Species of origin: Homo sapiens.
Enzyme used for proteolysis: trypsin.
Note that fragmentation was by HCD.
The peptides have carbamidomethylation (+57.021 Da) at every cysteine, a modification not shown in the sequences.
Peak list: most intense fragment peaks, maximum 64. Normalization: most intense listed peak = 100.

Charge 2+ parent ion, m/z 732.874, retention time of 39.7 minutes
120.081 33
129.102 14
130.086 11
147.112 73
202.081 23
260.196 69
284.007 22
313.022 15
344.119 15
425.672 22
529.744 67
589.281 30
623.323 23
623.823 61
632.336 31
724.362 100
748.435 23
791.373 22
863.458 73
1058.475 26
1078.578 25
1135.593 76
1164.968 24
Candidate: SNQGSKDLNNFIK [99%]
Elemental formula: C62H101N19O22; Matched intensity: 72%; Bond coverage: 7 of 12; Neutral mass: 1463.733 Da; Order taken from the database: S1-N2, Q3-G4, S5-K6, L8-N10
Fragment annotation:
120.081  immonium F
129.102  y1-H2O
130.086  y1-NH3
147.112  y1
202.081  b2
260.196  y2
529.744  b10++
623.823  y11-NH3++
632.336  y11++
724.362  parent-NH3++
748.435  y6
863.458  y7
1058.475  b10
1078.578  y9